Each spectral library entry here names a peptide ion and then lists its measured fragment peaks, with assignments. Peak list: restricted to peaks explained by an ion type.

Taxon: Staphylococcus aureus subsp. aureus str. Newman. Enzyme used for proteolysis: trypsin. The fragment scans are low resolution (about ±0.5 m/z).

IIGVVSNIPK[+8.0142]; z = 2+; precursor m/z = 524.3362
199.10 18 a2
227.09 18 b2
252.14 7 y2
284.23 7 b3
355.25 14 a4
383.20 15 b4
411.30 2 y8^2+
454.40 3 a5
482.36 7 b5
515.09 16 parent-H2O^2+
566.36 16 y5
665.45 49 y6
764.55 5 y7
778.50 3 b8-H2O
779.49 3 b8-NH3
796.50 13 b8
821.56 100 y8
822.46 2 y8 13C
Confidence: 0.99

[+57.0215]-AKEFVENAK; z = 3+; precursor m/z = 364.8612
222.19 2 y4-H2O^2+
257.34 3 b2
316.76 22 b5^2+
332.26 12 y3
354.39 3 y6^2+
381.16 3 b6^2+
443.31 11 y4-H2O
461.31 100 y4
462.32 5 y4 13C
482.86 26 y8^2+
533.35 16 b4
534.37 1 b4 13C
560.34 8 y5
561.37 1 y5 13C
632.43 4 b5
Confidence: 0.85

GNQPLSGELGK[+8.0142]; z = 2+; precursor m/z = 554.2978
194.10 2 y2-H2O
212.10 6 y2
282.11 2 b3-H2O
283.09 4 b3-NH3
300.11 8 b3
325.24 3 y3
380.06 3 b4-NH3
459.92 16 y9-H2O^2+
468.70 12 y9^2+
511.40 8 y5
545.02 100 parent-H2O^2+
597.45 5 b6
598.37 11 y6
808.51 76 y8
919.54 2 y9-NH3
Confidence: 0.99